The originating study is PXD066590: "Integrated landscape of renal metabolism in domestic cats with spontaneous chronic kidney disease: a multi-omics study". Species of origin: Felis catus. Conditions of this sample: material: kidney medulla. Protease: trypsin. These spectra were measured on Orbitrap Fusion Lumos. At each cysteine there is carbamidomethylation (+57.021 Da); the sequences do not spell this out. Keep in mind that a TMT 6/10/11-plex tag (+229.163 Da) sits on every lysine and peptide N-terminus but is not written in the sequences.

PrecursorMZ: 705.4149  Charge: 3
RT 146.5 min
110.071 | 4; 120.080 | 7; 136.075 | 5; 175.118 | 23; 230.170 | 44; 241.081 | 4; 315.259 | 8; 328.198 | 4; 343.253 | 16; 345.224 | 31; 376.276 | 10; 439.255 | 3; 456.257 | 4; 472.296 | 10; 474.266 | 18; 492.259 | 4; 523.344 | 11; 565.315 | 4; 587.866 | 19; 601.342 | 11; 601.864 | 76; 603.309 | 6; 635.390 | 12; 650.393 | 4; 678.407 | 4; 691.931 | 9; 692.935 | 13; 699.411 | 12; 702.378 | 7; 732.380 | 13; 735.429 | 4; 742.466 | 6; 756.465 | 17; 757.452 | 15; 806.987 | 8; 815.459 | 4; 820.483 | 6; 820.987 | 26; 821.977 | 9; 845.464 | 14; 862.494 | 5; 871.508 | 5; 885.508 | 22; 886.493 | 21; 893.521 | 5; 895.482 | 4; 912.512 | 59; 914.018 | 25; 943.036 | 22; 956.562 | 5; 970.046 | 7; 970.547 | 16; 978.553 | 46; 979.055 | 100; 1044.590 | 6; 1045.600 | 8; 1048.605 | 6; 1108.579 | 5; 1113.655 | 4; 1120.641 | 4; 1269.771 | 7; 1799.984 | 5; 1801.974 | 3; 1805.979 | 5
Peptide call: LEEMLKPLVEEGLR
Estimated confidence: very strong, 99%
Modified residues: only the fixed ones | Chemical formula: C89[13C]8H166N20[15N]2O27S | Explained intensity: 59% | Bonds covered: 13 of 13 | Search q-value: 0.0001 | Source protein: Delta-aminolevulinic acid dehydratase (ALAD, A0ABI7XYL0) | Taxon: Felis catus | Observed mass: 2113.223 Da | Residues the ladder does not order: none
Ions assigned: 175.118 (y1); 230.170 (intact tag); 315.259 (a1); 328.198 (y3-17); 343.253 (b1); 345.224 (y3); 439.255 (internal-PLVE); 456.257 (y4-18); 472.296 (b2); 474.266 (y4); 601.342 (b3); 601.864 (b6(2+)); 603.309 (y5); 635.390 (y9(2+)); 650.393 (b7(2+)); 691.931 (y10(2+)); 699.411 (precursor-18(3+)); 702.378 (y6); 732.380 (b4); 756.465 (b9(2+)); 757.452 (y11(2+)); 815.459 (y7); 820.987 (b10(2+)); 821.977 (y12(2+)); 845.464 (b5); 885.508 (b11(2+)); 886.493 (y13(2+)); 895.482 (y8-17); 912.512 (y8); 914.018 (b12(2+)); 1269.771 (y9)